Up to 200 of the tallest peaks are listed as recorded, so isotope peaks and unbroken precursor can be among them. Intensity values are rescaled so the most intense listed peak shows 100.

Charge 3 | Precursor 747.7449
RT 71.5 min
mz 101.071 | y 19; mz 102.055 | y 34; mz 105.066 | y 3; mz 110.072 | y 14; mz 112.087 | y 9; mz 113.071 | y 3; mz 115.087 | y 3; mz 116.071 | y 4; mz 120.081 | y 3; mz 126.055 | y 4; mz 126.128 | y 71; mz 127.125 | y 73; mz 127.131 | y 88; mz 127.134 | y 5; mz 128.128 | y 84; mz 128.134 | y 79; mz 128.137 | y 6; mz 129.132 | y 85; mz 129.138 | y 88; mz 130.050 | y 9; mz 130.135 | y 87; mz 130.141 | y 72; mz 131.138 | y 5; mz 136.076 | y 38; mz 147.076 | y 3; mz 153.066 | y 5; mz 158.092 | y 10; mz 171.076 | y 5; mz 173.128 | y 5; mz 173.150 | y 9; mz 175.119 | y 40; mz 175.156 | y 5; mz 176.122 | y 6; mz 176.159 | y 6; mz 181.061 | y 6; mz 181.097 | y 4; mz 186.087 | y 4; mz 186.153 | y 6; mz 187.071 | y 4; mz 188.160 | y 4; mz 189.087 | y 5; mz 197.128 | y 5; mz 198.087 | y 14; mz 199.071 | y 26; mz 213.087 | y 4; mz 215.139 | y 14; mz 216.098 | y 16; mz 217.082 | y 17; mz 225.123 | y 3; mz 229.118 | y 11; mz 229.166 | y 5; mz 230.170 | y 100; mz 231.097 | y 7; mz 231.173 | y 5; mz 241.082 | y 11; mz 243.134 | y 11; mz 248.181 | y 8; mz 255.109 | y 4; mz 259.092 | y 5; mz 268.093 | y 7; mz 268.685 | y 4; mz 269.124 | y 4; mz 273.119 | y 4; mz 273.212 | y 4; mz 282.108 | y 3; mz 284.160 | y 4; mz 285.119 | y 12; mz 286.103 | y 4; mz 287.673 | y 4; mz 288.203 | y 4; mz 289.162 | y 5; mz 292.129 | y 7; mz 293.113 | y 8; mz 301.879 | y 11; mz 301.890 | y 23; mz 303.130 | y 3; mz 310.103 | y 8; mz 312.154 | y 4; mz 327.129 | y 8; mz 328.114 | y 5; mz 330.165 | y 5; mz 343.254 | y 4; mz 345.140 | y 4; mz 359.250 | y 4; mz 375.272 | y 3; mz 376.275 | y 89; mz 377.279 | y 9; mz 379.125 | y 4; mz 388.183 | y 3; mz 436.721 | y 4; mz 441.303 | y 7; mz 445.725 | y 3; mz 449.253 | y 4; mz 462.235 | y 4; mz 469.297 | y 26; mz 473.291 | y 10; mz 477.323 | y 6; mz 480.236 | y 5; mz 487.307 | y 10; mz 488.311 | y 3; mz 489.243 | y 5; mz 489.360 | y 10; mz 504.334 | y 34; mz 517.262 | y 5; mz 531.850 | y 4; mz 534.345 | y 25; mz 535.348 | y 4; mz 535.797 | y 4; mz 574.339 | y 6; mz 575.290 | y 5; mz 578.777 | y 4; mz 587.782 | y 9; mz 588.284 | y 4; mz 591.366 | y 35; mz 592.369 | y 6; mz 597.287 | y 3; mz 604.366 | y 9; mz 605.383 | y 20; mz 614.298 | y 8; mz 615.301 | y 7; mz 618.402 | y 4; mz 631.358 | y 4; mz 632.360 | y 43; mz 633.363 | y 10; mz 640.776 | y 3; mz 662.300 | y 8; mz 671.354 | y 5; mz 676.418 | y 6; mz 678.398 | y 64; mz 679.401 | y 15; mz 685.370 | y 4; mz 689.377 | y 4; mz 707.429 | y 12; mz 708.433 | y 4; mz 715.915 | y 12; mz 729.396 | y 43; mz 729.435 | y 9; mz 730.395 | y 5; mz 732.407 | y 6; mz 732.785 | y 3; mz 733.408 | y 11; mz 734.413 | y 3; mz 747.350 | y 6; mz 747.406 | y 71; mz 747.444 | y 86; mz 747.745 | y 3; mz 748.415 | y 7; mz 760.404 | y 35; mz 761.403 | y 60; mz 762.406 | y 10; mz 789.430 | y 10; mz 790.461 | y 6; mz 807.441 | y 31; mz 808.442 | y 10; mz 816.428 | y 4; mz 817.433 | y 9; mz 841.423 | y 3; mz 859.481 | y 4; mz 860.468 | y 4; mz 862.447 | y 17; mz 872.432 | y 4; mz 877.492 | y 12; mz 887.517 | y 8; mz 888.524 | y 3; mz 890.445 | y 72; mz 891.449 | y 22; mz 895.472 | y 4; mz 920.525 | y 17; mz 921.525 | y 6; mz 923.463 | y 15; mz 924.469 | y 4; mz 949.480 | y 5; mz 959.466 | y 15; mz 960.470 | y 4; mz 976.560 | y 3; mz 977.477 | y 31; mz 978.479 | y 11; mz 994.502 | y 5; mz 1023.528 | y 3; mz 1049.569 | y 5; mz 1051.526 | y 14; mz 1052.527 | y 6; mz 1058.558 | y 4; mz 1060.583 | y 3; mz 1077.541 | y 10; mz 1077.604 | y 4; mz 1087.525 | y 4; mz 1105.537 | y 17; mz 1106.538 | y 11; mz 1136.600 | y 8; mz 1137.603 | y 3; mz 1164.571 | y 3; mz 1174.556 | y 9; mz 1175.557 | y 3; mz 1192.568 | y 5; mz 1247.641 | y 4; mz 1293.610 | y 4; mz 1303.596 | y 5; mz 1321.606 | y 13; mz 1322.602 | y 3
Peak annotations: Imm-Q 101.07 | Imm-E 102.06 | reporter ion 126.13 | reporter ion 127.13 | reporter ion 127.13 | reporter ion 127.13 | reporter ion 128.13 | reporter ion 128.13 | reporter ion 128.14 | reporter ion 129.13 | reporter ion 129.14 | reporter ion 130.14 | reporter ion 130.14 | reporter ion 131.14 | Imm-Y 136.08 | intact tag 230.17 | intact tag M+1 231.17 | b3++ 287.67 | y1-NH3 359.25 | y1 376.28 | y1 M+1 377.28 | b6++ 462.24 | b2 473.29 | y2 477.32 | b7-H2O++ 517.26 | y3 534.35 | y3 M+1 535.35 | b3 574.34 | y4 605.38 | b4 631.36 | y5 676.42 | y12-H2O++ 732.41 | parent+++ 747.75 | b5 760.40 | y6 790.46 | y7-H2O 859.48 | y7-NH3 860.47 | y7 877.49 | a6 895.47 | b6 923.46 | b6 M+1 924.47 | y8 976.56 | a7 1023.53 | b7 1051.53 | b7 M+1 1052.53 | y9-NH3 1060.58 | y9 1077.60 | b9-H2O 1247.64
Candidates:
  K[+229.1629]DTGEYQLTVSNAAGTK[+229.1629] - 99%
Modifications: a TMT 6/10/11-plex tag on K1 and a TMT 6/10/11-plex tag on K17
Molecular formula: C91[13C]8H163N23[15N]2O33
Calculated monoisotopic mass: 2240.2054 Da
Precursor mass error: +3.3 ppm
Bond coverage: 15 of 16
Protein: Titin (Ttn, A2ASS6)
Observed mass: 2240.213 Da

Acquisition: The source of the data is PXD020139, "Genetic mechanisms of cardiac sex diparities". Organism of origin: Mus musculus. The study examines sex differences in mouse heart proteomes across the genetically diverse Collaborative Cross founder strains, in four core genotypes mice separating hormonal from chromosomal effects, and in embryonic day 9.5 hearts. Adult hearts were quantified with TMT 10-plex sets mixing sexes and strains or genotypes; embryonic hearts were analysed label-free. Recorded for this sample: material: heart; mixed conditions: sexes and strains or genotypes in one TMT set; fraction: 3. The sample was digested using trypsin. Run on Q Exactive HF, fragmented with HCD.